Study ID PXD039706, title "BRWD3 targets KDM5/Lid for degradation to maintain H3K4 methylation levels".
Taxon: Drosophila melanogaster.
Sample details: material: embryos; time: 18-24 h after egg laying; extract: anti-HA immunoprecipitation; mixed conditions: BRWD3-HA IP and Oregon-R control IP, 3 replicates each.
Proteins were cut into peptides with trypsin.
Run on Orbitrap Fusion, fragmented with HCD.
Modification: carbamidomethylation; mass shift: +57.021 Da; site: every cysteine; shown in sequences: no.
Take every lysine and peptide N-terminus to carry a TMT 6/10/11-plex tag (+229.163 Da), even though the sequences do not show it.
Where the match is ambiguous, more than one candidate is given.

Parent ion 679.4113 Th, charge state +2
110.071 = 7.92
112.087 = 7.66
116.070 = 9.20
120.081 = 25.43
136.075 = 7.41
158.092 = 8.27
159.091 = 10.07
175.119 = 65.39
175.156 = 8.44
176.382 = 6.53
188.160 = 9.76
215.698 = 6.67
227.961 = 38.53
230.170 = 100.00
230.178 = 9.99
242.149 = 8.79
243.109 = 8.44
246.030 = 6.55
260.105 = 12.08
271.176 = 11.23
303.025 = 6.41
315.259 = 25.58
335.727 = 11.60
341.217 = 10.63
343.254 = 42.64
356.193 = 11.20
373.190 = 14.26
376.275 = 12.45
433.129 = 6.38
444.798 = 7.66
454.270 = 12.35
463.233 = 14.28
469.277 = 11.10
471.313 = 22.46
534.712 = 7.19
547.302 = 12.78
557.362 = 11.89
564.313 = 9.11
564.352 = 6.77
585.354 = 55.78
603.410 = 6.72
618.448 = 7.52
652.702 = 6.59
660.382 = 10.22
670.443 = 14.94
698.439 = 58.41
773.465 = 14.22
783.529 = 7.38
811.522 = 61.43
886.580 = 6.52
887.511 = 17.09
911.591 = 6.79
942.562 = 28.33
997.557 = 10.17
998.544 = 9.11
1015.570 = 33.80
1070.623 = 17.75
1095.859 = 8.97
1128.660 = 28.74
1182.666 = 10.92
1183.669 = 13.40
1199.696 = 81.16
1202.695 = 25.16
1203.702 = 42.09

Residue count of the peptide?
Its length is 9 residues.

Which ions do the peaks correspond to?
y1: 175.119
y4: 547.302
y5: 660.382
y6: 773.465
y7: 887.511
y8: 1015.570
b1: 343.254
b2: 471.313
b3: 585.354
b4: 698.439
b5: 811.522
b6: 942.562
b7: 1070.623
y1-NH3: 158.092
y2-NH3: 271.176
y8-NH3: 998.544
a1: 315.259
a3: 557.362
a4: 670.443
a5: 783.529
int(QL): 242.149
int(QN): 243.109
int(MQ): 260.105
int(NIL): 341.217
int(QNI): 356.193
int(LMQ): 373.190
int(QNIL): 469.277
R-NH3 immonium: 112.087
tag ion: 230.170

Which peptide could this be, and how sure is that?
LQNILMQLR, probability 0.99

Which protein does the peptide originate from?
Chromatin-remodeling complex ATPase chain Iswi (Iswi, Q24368), residues 394 to 402.